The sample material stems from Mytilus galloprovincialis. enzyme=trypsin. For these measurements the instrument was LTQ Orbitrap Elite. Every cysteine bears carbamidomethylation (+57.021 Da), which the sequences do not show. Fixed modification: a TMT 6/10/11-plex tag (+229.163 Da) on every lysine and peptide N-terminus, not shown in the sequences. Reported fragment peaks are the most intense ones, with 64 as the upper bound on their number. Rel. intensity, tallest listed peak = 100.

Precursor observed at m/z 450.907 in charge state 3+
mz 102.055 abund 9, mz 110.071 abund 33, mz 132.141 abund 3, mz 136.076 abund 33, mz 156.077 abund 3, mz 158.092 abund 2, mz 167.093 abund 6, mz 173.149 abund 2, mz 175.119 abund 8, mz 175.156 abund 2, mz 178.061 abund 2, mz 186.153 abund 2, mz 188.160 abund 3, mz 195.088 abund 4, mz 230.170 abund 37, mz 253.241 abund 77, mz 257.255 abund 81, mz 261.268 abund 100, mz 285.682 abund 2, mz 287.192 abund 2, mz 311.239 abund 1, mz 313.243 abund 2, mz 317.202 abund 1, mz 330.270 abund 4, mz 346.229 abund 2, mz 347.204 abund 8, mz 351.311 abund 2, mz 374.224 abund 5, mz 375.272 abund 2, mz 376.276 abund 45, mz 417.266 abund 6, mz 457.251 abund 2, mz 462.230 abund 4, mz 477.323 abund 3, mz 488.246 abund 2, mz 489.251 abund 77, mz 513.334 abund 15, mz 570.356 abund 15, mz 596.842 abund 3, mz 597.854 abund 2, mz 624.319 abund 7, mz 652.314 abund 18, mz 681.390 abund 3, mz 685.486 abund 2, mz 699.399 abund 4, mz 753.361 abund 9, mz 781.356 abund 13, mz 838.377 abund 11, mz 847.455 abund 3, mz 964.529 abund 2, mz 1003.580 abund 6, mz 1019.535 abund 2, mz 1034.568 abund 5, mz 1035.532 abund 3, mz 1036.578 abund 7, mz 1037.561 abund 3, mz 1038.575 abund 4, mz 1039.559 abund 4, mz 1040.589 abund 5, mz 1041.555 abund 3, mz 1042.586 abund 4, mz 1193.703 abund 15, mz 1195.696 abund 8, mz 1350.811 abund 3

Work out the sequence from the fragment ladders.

The neutral mass of the precursor (m/z 450.907, 3+) is 1349.699 Da.

y fragments, read from the C-terminus, starting with one water and one proton (19.018):
y1 376.276: +357.258 = K(+229.16)
y2 513.334: +137.058 = H
y3 570.356: +57.022 = G
y4 699.399: +129.043 = E
From the end of the y ladder to the whole peptide (MH+): 651.31 = an unread stretch

Reading the b ions from the N-terminus, with a proton (1.007) as the start:
b1 287.192: +286.185 = G with the terminal +229.16
b2 374.224: +87.032 = S
b3 489.251: +115.027 = D
b4 652.314: +163.063 = Y
b5 781.356: +129.042 = E
b6 838.377: +57.021 = G
Taking water and the last b ion from MH+ leaves 494.32 = perhaps H + K(+229.16) (order unknown)

The spectrum matches GSDYEGHK, whose calculated mass is 1349.698 Da.

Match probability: 0.99
Ions assigned:
489.251	b3
376.276	y1
230.170	cleaved tag
110.071	imm H
136.076	imm Y
652.314	b4
513.334	y2
570.356	y3
781.356	b5
838.377	b6
753.361	a5
102.055	imm E
624.319	a4
374.224	b2
699.399	y4
681.390	y4-H2O
287.192	b1
346.229	a2
285.682	y3++